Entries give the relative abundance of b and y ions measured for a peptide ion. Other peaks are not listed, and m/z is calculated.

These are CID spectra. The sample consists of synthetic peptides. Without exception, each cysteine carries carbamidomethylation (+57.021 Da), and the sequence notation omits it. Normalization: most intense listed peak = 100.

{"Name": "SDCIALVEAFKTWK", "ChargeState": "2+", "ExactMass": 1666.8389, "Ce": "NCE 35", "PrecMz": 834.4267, "moz": [333.192, 363.097, 434.240, 455.245, 476.181, 547.218, 561.321, 562.335, 596.840, 653.382, 660.302, 668.334, 709.403, 733.397, 759.371, 761.374, 780.440, 790.911, 888.413, 909.483, 959.450, 1008.551, 1106.519, 1121.635, 1192.672, 1234.614, 1305.757, 1335.661, 1465.787, 1521.741, 1580.814], "abundance": [9, 17, 25, 1, 7, 19, 3, 16, 5, 6, 22, 4, 24, 28, 17, 5, 43, 6, 8, 100, 11, 99, 12, 68, 78, 3, 11, 12, 1, 6, 1], "label": ["y2", "b3", "y3", "y7++", "b4", "b5", "y9++", "y4", "y10++", "y11++", "b6", "b12++", "y5", "y12++", "b7", "b13++", "y6", "y13++", "b8", "y7", "b9", "y8", "b10", "y9", "y10", "b11", "y11", "b12", "y12", "b13", "y13"]}

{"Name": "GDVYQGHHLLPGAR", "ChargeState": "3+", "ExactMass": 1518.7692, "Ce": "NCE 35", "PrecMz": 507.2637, "moz": [173.056, 175.119, 200.619, 246.156, 257.161, 272.124, 303.178, 313.703, 379.167, 382.232, 400.230, 435.187, 447.696, 479.272, 513.314, 543.302, 560.780, 563.246, 609.307, 620.267, 624.833, 626.398, 637.817, 673.336, 674.368, 731.881, 757.326, 763.457, 894.385, 900.516, 957.538, 1007.469, 1120.553], "abundance": [1, 1, 4, 1, 1, 8, 1, 1, 1, 5, 46, 2, 4, 25, 6, 24, 44, 1, 1, 1, 100, 6, 1, 1, 28, 1, 1, 3, 2, 1, 1, 1, 2], "label": ["b2", "y1", "y4++", "y2", "y5++", "b3", "y3", "y6++", "b7++", "y7++", "y4", "b4", "b8++", "y9++", "y5", "y10++", "b10++", "b5", "b11++", "b6", "y11++", "y6", "b12++", "b13++", "y12++", "y13++", "b7", "y7", "b8", "y8", "y9", "b9", "b10"]}

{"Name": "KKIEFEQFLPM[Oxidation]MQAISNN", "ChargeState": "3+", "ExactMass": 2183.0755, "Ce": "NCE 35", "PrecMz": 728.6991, "moz": [247.104, 250.166, 257.197, 334.136, 370.281, 388.221, 447.220, 452.250, 499.324, 518.257, 525.785, 582.327, 630.853, 646.315, 646.392, 704.371, 769.891, 775.435, 777.356, 833.920, 869.439, 903.493, 924.391, 925.981, 1021.444, 1026.518, 1028.498, 1050.562, 1134.528, 1163.646, 1260.699, 1281.597, 1409.655], "abundance": [1, 1, 1, 3, 3, 2, 1, 5, 3, 2, 12, 100, 6, 18, 18, 13, 5, 6, 4, 10, 15, 5, 3, 57, 39, 52, 10, 6, 4, 7, 1, 1, 1], "label": ["y2", "b4++", "b2", "y3", "b3", "b6++", "y4", "b7++", "b4", "y5", "b8++", "b9++", "b10++", "y6", "b5", "b11++", "b12++", "b6", "y7", "b13++", "b14++", "b7", "y8", "b15++", "y9", "b17++", "y17++", "b8", "y10", "b9", "b10", "y11", "y12"]}

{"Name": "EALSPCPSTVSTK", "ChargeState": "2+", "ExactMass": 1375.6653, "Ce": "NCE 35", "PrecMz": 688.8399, "moz": [201.087, 248.160, 314.171, 335.193, 401.203, 434.261, 440.216, 488.742, 498.256, 532.258, 535.309, 588.800, 622.341, 624.319, 658.286, 719.393, 755.339, 842.371, 879.424, 943.419, 976.477, 1042.487, 1063.509, 1129.519, 1176.593, 1230.567, 1247.630], "abundance": [2, 1, 5, 8, 12, 3, 1, 55, 1, 28, 2, 8, 2, 1, 3, 21, 1, 1, 3, 1, 100, 4, 27, 1, 2, 1, 1], "label": ["b2", "y2", "b3", "y3", "b4", "y4", "y8++", "y9++", "b5", "y10++", "y5", "y11++", "y6", "y12++", "b6", "y7", "b7", "b8", "y8", "b9", "y9", "b10", "y10", "b11", "y11", "b12", "y12"]}

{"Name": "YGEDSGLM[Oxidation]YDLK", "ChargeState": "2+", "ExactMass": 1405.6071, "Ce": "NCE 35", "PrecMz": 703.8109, "moz": [221.092, 260.197, 350.135, 375.224, 399.707, 428.218, 465.162, 471.734, 529.247, 538.287, 552.194, 609.215, 622.279, 685.323, 722.299, 798.407, 855.428, 869.335, 942.460, 1032.398, 1057.487, 1147.425, 1186.530, 1243.551, 1260.509], "abundance": [15, 28, 21, 18, 1, 1, 47, 3, 2, 59, 20, 6, 7, 76, 14, 27, 94, 19, 100, 11, 76, 56, 16, 25, 15], "label": ["b2", "y2", "b3", "y3", "y6++", "y7++", "b4", "y8++", "y9++", "y4", "b5", "b6", "y11++", "y5", "b7", "y6", "y7", "b8", "y8", "b9", "y9", "b10", "y10", "y11", "b11"]}

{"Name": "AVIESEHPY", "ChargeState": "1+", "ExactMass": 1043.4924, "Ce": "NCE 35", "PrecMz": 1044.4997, "moz": [413.239, 416.193, 500.271, 545.235, 629.314, 632.267, 761.310, 766.373, 863.426, 874.394, 973.463], "abundance": [2, 5, 1, 1, 7, 6, 4, 100, 6, 4, 1], "label": ["b4", "y3", "b5", "y4", "b6", "y5", "y6", "b7", "b8", "y7", "y8"]}

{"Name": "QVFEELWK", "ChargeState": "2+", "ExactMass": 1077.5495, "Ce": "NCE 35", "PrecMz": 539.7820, "moz": [147.113, 228.134, 288.163, 333.192, 352.684, 375.203, 426.219, 446.276, 475.753, 504.245, 575.319, 633.288, 704.361, 746.372, 851.430, 932.451, 950.498], "abundance": [1, 10, 1, 37, 1, 2, 100, 32, 1, 1, 70, 1, 45, 2, 61, 2, 2], "label": ["y1", "b2", "y4++", "y2", "y5++", "b3", "y6++", "y3", "y7++", "b4", "y4", "b5", "y5", "b6", "y6", "b7", "y7"]}

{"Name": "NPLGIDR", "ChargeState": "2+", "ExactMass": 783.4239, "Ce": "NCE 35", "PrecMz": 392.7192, "moz": [175.119, 212.103, 287.171, 290.146, 325.187, 335.698, 382.208, 403.230, 460.251, 495.293, 573.336, 610.320, 670.388], "abundance": [13, 22, 12, 12, 35, 52, 5, 12, 100, 2, 24, 7, 1], "label": ["y1", "b2", "y5++", "y2", "b3", "y6++", "b4", "y3", "y4", "b5", "y5", "b6", "y6"]}